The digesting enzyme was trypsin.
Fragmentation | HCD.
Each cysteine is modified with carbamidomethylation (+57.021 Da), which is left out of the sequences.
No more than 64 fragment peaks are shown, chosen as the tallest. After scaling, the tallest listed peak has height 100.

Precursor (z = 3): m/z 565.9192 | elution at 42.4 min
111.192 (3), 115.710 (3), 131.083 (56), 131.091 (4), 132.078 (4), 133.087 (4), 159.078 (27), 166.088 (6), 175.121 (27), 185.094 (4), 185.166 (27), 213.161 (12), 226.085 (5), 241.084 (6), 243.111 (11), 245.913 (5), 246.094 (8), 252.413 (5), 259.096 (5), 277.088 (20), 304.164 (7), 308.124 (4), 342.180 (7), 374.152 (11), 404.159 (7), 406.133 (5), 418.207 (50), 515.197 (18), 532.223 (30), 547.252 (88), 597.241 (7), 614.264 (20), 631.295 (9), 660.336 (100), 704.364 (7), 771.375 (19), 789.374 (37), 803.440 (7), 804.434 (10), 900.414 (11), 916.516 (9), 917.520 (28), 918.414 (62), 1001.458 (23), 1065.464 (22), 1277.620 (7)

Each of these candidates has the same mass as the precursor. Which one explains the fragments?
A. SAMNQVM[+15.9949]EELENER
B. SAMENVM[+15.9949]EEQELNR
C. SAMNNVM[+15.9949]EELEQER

The answer is A, SAMNQVM[+15.9949]EELENER. Match counts for b and y ions: 12 for A, 2 for B and 4 for C.

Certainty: 99%
Marked peaks:
  175.121 y1
  304.164 y2
  418.207 y3
  547.252 y4
  660.336 y5
  789.374 y6
  918.414 y7
  1065.464 y8
  159.078 b2
  404.159 b4
  532.223 b5
  631.295 b6
  771.375 y6-H2O
  900.414 y7-H2O
  1001.458 y8-CH4SO
  515.197 b5-NH3
  614.264 b6-NH3
  131.083 a2
  241.084 EE-H2O internal
  243.111 NQ internal
  246.094 MN internal
  259.096 EE internal
  277.088 M[+15.9949]E internal
  342.180 NQV internal
  374.152 MNQ internal
  406.133 M[+15.9949]EE internal